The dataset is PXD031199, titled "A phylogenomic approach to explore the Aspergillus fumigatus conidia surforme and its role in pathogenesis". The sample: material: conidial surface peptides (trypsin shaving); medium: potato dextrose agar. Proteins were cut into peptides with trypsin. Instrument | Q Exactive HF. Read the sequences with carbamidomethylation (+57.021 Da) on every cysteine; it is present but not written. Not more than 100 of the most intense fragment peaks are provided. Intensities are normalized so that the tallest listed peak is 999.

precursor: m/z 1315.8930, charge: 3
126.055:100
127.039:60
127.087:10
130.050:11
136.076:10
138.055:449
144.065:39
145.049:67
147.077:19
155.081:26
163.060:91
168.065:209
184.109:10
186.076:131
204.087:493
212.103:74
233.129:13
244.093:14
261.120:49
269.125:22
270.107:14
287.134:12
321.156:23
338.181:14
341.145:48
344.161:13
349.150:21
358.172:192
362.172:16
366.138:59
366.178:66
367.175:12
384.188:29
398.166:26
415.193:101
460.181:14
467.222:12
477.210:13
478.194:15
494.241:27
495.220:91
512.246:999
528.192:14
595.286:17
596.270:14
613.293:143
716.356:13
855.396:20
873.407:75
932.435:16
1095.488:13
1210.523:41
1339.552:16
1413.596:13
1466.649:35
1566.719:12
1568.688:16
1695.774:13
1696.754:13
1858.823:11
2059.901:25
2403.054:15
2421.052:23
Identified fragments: nothing assigned
Match: unassigned
Precursor neutral mass: 3944.657 Da